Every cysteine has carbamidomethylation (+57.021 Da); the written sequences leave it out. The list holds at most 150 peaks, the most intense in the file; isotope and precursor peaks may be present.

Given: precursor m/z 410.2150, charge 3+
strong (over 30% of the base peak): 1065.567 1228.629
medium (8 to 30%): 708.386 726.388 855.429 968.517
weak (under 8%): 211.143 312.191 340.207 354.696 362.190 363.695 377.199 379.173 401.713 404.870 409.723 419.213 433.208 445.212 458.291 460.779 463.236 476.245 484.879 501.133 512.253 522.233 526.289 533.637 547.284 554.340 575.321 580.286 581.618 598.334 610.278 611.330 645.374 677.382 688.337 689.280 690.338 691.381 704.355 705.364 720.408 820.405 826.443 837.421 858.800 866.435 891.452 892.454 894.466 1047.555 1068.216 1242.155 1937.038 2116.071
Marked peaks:
512.253 y4
726.388 y5
363.695 y5++
855.429 y6
968.517 y7
1065.567 y8
708.386 y5-H2O
354.696 y5-H2O++
476.245 y7-NH3++
1047.555 y8-H2O
837.421 b6-NH3
419.213 b6-NH3++
1228.629 p
211.143 internal PI
610.278 internal EK(+86.04)HE
Leading candidate: YPIEK(+86.04)HEAR [probable, 90%]
Mods: hydroxyisobutyrylation on K5 | Bond coverage: 5 of 8 | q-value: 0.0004 | Protein: von Willebrand factor A domain-containing protein 8 (Vwa8, Q8CC88) | Observed mass: 1227.623 Da | Order taken from the database: H6-R9

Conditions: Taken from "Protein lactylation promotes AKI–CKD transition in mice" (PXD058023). Species sampled: Mus musculus. Sample details: material: kidney. Proteins were digested with trypsin. The instrument used was timsTOF Pro. Fragment m/z values are singly charged equivalents where a charge could be assigned, and as recorded otherwise.